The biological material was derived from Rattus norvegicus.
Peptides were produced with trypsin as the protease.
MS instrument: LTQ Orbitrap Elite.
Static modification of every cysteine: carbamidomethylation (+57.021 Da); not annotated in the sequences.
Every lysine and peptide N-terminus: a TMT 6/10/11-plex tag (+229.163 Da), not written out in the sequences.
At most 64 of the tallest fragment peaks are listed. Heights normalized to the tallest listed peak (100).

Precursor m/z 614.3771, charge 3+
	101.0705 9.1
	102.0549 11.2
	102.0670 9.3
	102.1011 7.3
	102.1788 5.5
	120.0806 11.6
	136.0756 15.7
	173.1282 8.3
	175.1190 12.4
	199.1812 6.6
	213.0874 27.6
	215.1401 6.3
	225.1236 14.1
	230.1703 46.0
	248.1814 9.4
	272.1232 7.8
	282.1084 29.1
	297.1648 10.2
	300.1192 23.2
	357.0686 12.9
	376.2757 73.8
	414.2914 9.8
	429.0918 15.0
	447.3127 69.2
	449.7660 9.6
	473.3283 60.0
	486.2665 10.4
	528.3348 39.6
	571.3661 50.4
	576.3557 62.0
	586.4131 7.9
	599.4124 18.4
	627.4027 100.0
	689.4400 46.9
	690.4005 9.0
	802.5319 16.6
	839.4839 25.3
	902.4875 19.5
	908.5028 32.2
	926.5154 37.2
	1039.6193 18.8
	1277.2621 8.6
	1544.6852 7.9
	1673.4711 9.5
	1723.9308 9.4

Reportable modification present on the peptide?
No, there is none to report.

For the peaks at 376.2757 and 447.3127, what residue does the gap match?
The interval measures 71.0370 and matches alanine (A), residue mass 71.0371.

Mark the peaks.
376.2757 [y1 +K], 447.3127 [y2 +A], 576.3557 [y3 +E], 689.4400 [y4 +L], 802.5319 [y5 +L], 414.2914 [b2 +LA], 528.3348 [b3 +N], 627.4027 [b4 +V], 839.4839 [b6 +PD], 926.5154 [b7 +S], 908.5028 [b7-H2O], 599.4124 [a4], 213.0874 [int. PD], 282.1084 [int. PDS-H2O], 300.1192 [int. PDS], 102.0549 [Imm-E], 230.1703 [tag ion]

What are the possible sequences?
1. LANVPDSILLEAK: 99%

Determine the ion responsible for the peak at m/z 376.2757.
The ion y1 gives the peak at m/z 376.2757; it corresponds to the last residue (K), charge 1+.